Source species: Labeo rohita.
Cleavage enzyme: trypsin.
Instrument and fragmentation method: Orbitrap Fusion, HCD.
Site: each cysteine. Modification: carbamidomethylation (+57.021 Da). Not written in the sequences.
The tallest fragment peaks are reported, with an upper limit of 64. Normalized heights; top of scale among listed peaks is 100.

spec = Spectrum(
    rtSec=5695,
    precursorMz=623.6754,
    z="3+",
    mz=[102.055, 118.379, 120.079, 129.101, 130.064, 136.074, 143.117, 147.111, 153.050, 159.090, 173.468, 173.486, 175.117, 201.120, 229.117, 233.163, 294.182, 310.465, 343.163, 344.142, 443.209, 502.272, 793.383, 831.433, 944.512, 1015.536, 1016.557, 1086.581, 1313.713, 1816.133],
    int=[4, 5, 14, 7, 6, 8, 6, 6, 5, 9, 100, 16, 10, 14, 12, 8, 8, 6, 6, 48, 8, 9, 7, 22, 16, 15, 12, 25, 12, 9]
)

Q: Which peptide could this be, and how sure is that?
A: IDDLVGGLAALSELHAFK
Probability: 99%

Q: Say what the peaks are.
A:
147.111 y(1)
294.182 y(2)
502.272 y(4)
831.433 y(7)
944.512 y(8)
1086.581 y(10)
1313.713 y(13)
229.117 b(2)
344.142 b(3)
129.101 y(1)-H2O
201.120 a(2)
443.209 int(DDLV)
102.055 Imm-E
120.079 Imm-F

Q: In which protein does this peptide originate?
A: Hemoglobin subunit alpha (ROHU_017595, A0A498MPP4), residues 75 to 92.